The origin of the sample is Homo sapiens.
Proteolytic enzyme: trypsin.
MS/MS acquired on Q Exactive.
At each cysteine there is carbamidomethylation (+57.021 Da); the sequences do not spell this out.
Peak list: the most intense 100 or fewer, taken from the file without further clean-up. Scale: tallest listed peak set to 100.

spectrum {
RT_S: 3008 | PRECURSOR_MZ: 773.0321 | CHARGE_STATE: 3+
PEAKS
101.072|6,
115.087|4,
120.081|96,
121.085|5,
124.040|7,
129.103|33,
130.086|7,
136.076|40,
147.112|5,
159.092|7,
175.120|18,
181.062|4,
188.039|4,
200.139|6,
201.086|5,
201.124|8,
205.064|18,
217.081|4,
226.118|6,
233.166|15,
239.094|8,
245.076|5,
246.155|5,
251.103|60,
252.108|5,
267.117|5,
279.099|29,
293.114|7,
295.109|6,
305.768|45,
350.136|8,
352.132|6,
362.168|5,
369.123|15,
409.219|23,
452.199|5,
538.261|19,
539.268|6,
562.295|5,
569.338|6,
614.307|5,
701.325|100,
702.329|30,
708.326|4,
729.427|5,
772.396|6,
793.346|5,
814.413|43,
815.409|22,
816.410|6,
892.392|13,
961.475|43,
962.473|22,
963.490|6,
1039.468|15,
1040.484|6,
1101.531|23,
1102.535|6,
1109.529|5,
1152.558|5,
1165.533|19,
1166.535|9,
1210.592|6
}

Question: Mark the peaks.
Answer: [(175.120, "y1"), (246.155, "y2"), (409.219, "y3"), (538.261, "y4"), (701.325, "y5"), (814.413, "y6"), (961.475, "y7"), (1165.533, "y9"), (1101.531, "y18^2"), (279.099, "b2"), (350.136, "b3"), (793.346, "b7"), (892.392, "b8"), (1039.468, "b9"), (1152.558, "b10"), (251.103, "a2"), (200.139, "internal AK"), (201.086, "internal AE"), (205.064, "internal GM[+15.9949]"), (267.117, "internal M[+15.9949]F-CO"), (293.114, "internal YE"), (295.109, "internal M[+15.9949]F"), (352.132, "internal GM[+15.9949]F"), (362.168, "internal DVF"), (120.081, "F immonium"), (136.076, "Y immonium"), (121.085, "F immonium iso1"), (252.108, "a2 iso1"), (539.268, "y4 iso1"), (702.329, "y5 iso1"), (962.473, "y7 iso1"), (1166.535, "y9 iso1")]

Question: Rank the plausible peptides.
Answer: N[+0.9840]YAEAKDVFLGM[+15.9949]FLYEYAR - firm

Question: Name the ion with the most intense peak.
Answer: The ion y5 gives the peak at m/z 701.325; it corresponds to the last 5 residues (YEYAR), charge 1+.

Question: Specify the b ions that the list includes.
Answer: b2, b3, b7, b8, b9 and b10.